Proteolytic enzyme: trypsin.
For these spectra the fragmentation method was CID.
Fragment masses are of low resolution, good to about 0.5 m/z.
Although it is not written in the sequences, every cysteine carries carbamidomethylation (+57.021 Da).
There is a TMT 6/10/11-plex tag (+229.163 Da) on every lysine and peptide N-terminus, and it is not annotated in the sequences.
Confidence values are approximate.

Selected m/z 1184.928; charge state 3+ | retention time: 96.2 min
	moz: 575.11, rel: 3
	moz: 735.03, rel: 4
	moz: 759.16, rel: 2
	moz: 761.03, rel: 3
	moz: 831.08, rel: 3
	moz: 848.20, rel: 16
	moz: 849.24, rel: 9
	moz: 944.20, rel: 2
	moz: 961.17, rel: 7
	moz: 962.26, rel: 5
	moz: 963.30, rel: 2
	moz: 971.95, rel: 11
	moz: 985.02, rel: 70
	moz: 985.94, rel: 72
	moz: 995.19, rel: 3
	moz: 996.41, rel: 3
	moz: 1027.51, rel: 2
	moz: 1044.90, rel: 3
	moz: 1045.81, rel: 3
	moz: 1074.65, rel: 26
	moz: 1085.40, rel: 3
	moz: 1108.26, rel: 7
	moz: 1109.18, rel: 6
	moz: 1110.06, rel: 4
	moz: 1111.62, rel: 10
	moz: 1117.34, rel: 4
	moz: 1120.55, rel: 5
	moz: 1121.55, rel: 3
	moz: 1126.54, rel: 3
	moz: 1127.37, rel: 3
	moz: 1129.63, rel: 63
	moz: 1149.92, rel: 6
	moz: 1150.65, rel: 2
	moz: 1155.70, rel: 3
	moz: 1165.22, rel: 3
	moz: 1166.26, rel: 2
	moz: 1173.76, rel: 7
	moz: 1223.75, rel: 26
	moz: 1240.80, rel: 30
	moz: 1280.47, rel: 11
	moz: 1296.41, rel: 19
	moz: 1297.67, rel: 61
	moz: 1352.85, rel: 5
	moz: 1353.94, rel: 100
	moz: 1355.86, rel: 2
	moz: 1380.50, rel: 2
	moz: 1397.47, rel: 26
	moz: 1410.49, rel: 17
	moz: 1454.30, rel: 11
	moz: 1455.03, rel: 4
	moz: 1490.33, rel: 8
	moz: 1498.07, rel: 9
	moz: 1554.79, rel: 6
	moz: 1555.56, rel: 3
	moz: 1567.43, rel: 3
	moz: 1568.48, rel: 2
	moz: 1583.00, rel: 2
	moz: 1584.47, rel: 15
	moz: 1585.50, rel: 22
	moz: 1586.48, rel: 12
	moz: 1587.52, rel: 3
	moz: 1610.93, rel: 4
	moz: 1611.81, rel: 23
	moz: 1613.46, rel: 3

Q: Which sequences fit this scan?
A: CANCPYLGMPAFKPGEQVLLSNSNLQDA
Match confidence: 99%

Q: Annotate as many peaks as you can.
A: {"b13++": 985.02, "y10": 1074.65, "b12": 1611.81, "b9": 1296.41, "y8": 848.20, "y15": 1584.47, "y16++": 971.95, "y8 M+1": 849.24, "b7": 1108.26, "y9": 961.17, "b7 M+1": 1109.18, "y9 M+1": 962.26, "b25++": 1610.93, "b4": 735.03, "y7": 761.03, "b6": 995.19, "y17++": 1044.90, "b16++": 1126.54, "b3": 575.11, "b8": 1165.22, "b8 M+1": 1166.26}

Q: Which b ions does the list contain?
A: b3, b4, b6, b7, b8, b9, b12, b13, b16 and b25.

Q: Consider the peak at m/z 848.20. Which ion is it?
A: You are looking at y8 at m/z 848.20, which corresponds to the last 8 residues (SNSNLQDA), charge 1+.

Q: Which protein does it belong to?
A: Anamorsin (Ciapin1, Q8WTY4), residues 282 to 309.